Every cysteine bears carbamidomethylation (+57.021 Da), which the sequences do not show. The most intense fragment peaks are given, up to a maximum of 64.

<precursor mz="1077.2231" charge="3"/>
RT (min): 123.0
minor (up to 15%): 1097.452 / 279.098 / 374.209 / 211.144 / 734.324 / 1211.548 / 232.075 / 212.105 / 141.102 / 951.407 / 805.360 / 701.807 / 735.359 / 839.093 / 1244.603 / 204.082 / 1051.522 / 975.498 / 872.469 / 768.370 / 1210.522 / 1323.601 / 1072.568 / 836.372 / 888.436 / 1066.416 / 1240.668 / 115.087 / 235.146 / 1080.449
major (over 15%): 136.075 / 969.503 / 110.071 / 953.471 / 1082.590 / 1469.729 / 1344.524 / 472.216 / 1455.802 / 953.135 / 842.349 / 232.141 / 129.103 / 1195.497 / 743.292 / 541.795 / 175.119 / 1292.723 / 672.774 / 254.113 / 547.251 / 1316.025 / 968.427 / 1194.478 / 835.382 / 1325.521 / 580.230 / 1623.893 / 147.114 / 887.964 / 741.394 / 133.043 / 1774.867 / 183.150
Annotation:
147.114  y1 +K
1244.603  y10
1469.729  y12 +PQ
735.359  y12^2
1774.867  y15 +PAH
472.216  b4
741.394  b7 +GIV
969.503  b9 +LD
1082.590  b10 +L
541.795  b10^2
1292.723  b12 +PL
1455.802  b13 +Y
1623.893  b15 +PA
129.103  y1-H2O
872.469  b16-NH3^2
374.209  internal PLY
110.071  immonium H
136.075  immonium Y
Ranking:
* RAEDGIVLDLPLYPAHPQDFHEVEDLIK - fairly high
Modifications: none
Chemical formula: C147H225N37O45
Intensity explained: 43%
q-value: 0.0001
Protein match: Phenazine biosynthesis-like domain-containing protein (PBLD, P30039)
Stretches of unproven order: R1-D4, G5-V7, L8-D9, P11-L12, P14-A15, P17-Q18, D19-I27

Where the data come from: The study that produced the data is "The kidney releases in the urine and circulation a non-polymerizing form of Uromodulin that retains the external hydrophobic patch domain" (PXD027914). Material from Homo sapiens was analysed. Sample conditions: material: urine; method: Orbitrap Exploris 480, FAIMS 3 compensation voltages, 180 min gradient. Proteins were cut into peptides with trypsin. Method used for fragmentation: HCD.